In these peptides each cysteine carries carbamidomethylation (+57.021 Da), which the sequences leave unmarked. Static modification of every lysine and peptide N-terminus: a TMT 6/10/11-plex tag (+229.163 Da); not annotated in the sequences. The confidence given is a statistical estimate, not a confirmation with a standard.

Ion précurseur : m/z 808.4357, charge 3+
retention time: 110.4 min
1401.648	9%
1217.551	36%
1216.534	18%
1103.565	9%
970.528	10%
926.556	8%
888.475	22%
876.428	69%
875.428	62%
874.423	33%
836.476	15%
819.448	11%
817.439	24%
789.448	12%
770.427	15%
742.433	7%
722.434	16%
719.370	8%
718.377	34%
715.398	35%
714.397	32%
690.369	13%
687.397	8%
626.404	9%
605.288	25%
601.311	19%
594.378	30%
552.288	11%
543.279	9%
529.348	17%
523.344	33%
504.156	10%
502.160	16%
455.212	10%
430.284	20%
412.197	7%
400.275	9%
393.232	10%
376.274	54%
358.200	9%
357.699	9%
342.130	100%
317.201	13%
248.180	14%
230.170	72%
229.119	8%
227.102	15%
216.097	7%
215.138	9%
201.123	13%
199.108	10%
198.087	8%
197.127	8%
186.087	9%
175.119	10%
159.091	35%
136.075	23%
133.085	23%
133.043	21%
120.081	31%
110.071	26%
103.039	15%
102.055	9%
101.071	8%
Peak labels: 376.274 (y_1) | 523.344 (y_2) | 594.378 (y_3) | 722.434 (y_4) | 836.476 (y_5) | 605.288 (b_3) | 718.377 (b_4) | 817.439 (b_5) | 888.475 (b_6) | 1103.565 (b_8) | 819.448 (y_5-NH3) | 789.448 (a_5) | 101.071 (imm. Q) | 120.081 (imm. F) | 133.043 (imm. C(cam)) | 159.091 (imm. W) | 230.170 (tag ion)
Putative peptide: TCNLVANTLGQWNQAFK
Conf.: very high
PTMs: only the fixed ones | Theoretical neutral mass: 2422.2833 Da | Intensity explained: 35% | Bond coverage: 10 of 16 | Organism: Equus caballus | Precursor neutral mass: 2422.285 Da | Order not fixed by the main ion series: T1-N3, N7-T8, L9-W12

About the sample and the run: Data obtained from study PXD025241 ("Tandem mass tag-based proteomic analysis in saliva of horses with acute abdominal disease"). Origin (species): Equus caballus. Saliva collected by Salivette; acetone precipitation, DTT reduction, iodoacetamide alkylation, trypsin digestion, TMT 6-plex labelling with pooled internal standard; nano-LC (UltiMate 3000 RSLCnano) with Q Exactive Plus MS/MS. Recorded for this sample: material: saliva; mixed conditions: acute abdominal disease and healthy horses with pooled internal standard. Proteins were proteolysed with trypsin. These spectra were measured on Q Exactive Plus.